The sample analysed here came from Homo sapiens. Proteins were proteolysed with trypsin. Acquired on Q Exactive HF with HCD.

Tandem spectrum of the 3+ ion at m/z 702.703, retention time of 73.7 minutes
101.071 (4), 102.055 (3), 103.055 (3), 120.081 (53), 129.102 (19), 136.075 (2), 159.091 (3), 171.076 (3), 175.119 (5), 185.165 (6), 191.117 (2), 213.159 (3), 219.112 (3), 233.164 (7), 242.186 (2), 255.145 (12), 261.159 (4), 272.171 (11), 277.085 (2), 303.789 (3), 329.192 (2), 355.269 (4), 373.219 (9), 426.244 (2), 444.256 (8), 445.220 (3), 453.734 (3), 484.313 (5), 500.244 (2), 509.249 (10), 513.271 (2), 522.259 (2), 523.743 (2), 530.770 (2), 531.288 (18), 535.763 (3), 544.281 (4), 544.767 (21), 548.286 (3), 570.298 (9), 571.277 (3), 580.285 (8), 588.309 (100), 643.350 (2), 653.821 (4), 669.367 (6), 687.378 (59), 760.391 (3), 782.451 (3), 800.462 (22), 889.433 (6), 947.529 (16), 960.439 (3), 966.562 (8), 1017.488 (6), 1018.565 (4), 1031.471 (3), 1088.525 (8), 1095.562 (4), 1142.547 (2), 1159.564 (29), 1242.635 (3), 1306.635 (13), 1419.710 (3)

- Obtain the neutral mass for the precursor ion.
  2105.087 Da, calculated as (m/z − 1.00728) × 3.

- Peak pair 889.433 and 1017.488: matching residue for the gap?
  The spacing comes out at 128.055. That corresponds to glutamine (Q), residue mass 128.059.

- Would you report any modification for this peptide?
  The answer is yes: oxidation on M5.

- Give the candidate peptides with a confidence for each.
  {"KLLEM(ox)EEQAAFLVGSATPR": 0.99}

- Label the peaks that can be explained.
  175.119 = y1, 272.171 = y2, 373.219 = y3, 444.256 = y4, 531.288 = y5, 588.309 = y6, 687.378 = y7, 800.462 = y8, 947.529 = y9, 1018.565 = y10, 242.186 = b2, 355.269 = b3, 484.313 = b4, 760.391 = b6, 889.433 = b7, 445.220 = b7²⁺, 1017.488 = b8, 509.249 = b8²⁺, 1088.525 = b9, 544.767 = b9²⁺, 1159.564 = b10, 580.285 = b10²⁺, 1306.635 = b11, 653.821 = b11²⁺, 1419.710 = b12, 255.145 = y2-NH3, 426.244 = y4-H2O, 570.298 = y6-H2O, 571.277 = y6-NH3, 669.367 = y7-H2O, 782.451 = y8-H2O, 500.244 = b8-H2O²⁺, 535.763 = b9-H2O²⁺, 1095.562 = b10-CH4SO, 1142.547 = b10-NH3, 1242.635 = b11-CH4SO, 185.165 = int. LV-CO, 191.117 = int. AF-CO, 213.159 = int. LV, 219.112 = int. AF, 233.164 = int. FL-CO, 261.159 = int. FL, 277.085 = int. EM(ox), 101.071 = imm. Q, 102.055 = imm. E, 120.081 = imm. F

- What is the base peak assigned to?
  That peak, m/z 588.309, is y6: the last 6 residues (GSATPR), charge 1+.

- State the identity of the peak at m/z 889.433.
  m/z 889.433 is labelled b7, which refers to the first 7 residues (KLLEMEE), charge 1+.

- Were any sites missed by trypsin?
  1, C-terminal to K1.